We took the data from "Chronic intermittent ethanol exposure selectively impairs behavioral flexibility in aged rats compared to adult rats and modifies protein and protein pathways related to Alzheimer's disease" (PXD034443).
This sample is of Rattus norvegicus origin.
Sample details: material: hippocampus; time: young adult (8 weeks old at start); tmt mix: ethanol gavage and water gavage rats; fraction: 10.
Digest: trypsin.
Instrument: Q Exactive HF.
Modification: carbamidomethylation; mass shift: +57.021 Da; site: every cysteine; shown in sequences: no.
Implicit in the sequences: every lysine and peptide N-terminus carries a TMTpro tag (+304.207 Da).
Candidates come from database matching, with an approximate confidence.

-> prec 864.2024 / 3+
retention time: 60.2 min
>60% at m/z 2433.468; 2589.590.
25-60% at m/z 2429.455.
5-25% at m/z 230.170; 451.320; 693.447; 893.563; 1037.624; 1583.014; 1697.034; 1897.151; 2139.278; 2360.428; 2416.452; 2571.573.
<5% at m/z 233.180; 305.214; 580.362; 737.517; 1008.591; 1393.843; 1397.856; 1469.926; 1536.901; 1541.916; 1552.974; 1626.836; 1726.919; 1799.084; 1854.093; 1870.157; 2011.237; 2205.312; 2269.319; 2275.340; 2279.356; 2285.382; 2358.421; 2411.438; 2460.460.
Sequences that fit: {"KANDKLDTVLEK": 0.99}
Elemental formula: C91[13C]28H204N20[15N]8O33
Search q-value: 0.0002
Protein's organism: Rattus norvegicus
Measured neutral mass: 2589.585 Da
Peak annotations: 451.320 y1 +K; 580.362 y2 +E; 693.447 y3 +L; 893.563 y5 +TV; 1008.591 y6 +D; 1854.093 y11; 737.517 b1 +K; 1037.624 b4 +AND; 1469.926 b5 +K; 1583.014 b6 +L; 1799.084 b8 +DT; 2011.237 b10 +VL; 305.214 cleaved tag